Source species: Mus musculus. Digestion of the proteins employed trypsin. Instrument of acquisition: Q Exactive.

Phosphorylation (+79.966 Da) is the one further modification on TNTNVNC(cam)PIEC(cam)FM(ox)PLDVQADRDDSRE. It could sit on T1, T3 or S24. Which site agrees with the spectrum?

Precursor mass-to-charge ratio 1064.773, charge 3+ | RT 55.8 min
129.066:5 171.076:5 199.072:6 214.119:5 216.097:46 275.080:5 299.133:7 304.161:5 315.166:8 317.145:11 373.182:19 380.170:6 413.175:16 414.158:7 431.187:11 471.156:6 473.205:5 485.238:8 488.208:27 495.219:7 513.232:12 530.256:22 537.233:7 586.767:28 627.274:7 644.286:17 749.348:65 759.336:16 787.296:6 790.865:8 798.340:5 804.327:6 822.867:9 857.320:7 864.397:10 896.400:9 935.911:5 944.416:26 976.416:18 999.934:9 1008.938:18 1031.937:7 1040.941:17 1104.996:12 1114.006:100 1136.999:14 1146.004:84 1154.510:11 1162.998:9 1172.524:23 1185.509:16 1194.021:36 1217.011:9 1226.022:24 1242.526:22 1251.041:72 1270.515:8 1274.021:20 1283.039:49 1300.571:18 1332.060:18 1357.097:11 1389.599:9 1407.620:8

Site: S24. Peptide: TNTNVNC(cam)PIEC(cam)FM(ox)PLDVQADRDDS(ph)RE. Placement on S24 fits b3+ at 317.145, b4+ at 431.187 and b5+ at 530.256; placement on T3 does not. The observation of b2+ at 216.097, b4+ at 431.187 and b5+ at 530.256 is consistent with S24 and inconsistent with T1.

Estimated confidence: 0.99
Explained peaks: 304.161 y2+, 471.156 y3+, 857.320 y6+, 1270.515 y10+, 798.340 y13++, 216.097 b2+, 317.145 b3+, 431.187 b4+, 530.256 b5+, 804.327 b7+, 373.182 y3-H3PO4+, 488.208 y4-H3PO4+, 759.336 y6-H3PO4+, 380.170 y6-H3PO4++, 473.205 y8-H3PO4++, 537.233 y9-H3PO4++, 1172.524 y10-H3PO4+, 586.767 y10-H3PO4++, 644.286 y11-H3PO4++, 749.348 y13-H3PO4++, 822.867 y14-H3PO4++, 896.400 y15-H3PO4++, 976.416 y16-H3PO4++, 1040.941 y17-H3PO4++, 1146.004 y19-H3PO4++, 1226.022 y20-H3PO4++, 1283.039 y21-H3PO4++, 1389.599 y23-H3PO4++, 199.072 b2-NH3+, 299.133 b3-H2O+, 413.175 b4-H2O+, 414.158 b4-NH3+, 513.232 b5-NH3+, 627.274 b6-NH3+, 787.296 b7-NH3+, 214.119 int(NV), 275.080 int(NC(cam)), 315.166 int(TNV)